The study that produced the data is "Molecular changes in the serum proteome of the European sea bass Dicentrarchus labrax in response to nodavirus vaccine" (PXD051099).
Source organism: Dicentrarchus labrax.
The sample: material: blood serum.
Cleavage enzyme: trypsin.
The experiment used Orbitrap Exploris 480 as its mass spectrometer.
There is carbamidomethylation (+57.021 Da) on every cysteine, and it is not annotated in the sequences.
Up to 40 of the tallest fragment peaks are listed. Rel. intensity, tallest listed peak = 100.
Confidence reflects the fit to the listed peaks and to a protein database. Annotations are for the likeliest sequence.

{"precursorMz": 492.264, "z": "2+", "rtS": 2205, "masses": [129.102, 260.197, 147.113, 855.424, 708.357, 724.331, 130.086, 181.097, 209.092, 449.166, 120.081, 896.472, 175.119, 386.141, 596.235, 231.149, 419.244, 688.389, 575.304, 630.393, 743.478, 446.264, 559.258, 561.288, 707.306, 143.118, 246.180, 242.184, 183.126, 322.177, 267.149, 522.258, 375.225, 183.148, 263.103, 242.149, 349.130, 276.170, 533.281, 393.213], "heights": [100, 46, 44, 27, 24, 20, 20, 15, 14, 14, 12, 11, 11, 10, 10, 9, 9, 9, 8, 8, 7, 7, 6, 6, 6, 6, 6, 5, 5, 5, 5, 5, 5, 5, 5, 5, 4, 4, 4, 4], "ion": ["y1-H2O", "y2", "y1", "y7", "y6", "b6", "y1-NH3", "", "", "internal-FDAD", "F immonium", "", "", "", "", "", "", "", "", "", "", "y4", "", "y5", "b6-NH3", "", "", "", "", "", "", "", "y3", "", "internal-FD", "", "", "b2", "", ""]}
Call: KFFDADIK, very high, 99%
Modifications: none; Formula: C47H70N10O13; Theoretical neutral mass: 982.5124 Da; Intensity explained: 65%; From protein: Serpin peptidase inhibitor, clade A (alpha-1 antiproteinase, antitrypsin), member 10b (serpina10b, A0A8C4EM21); Location: 169-176; Protein's organism: Dicentrarchus labrax; Precursor neutral mass: 982.513 Da